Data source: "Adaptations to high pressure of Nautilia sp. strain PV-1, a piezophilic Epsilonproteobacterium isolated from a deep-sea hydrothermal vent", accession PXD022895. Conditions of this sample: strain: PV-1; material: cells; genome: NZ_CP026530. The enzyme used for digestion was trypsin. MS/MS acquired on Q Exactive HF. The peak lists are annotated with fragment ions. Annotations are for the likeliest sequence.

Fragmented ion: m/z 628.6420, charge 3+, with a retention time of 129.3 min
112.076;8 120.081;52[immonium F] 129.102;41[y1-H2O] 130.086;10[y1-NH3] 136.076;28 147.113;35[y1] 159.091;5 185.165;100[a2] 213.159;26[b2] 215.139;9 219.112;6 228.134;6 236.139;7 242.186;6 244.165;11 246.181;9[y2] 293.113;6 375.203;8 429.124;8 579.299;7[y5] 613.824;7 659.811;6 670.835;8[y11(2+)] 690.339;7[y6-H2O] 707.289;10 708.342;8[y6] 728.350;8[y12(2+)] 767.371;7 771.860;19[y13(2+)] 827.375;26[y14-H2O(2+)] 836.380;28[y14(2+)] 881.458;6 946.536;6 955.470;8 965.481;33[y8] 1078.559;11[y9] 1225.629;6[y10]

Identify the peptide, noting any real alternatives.
VIESDDFIEKEMAMVK
ID confidence: 0.99

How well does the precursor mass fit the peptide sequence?
We calculate m/z 628.6425, so the error is -0.8 ppm.